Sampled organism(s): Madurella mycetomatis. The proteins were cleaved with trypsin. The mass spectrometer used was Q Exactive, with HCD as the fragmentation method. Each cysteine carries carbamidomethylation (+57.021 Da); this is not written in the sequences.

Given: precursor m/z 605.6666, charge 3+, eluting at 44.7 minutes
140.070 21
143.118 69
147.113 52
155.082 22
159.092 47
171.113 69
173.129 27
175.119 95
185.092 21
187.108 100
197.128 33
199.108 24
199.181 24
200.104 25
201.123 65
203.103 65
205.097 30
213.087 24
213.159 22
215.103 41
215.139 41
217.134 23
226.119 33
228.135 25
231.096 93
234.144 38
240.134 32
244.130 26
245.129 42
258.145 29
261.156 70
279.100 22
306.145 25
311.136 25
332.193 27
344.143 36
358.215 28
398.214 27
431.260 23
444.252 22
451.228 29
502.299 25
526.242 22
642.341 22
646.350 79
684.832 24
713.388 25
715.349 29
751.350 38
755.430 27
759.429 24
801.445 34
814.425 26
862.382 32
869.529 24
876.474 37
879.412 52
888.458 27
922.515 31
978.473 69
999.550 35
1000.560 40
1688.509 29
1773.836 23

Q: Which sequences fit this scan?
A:
1) VSDKLVDGIEIGSAVANK | 0.99

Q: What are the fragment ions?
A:
- 147.11: y1
- 261.16: y2
- 332.19: y3
- 431.26: y4
- 502.30: y5
- 646.35: y7
- 759.43: y8
- 187.11: b2
- 814.43: b8
- 244.13: y2-NH3

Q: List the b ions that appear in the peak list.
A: b2 and b8.

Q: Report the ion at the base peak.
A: m/z 187.108, ion b2, the first 2 residues (VS), charge 1+.

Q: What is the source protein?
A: Uncharacterized protein (MMYC01_208398, A0A175VWR4), residues 55 to 72.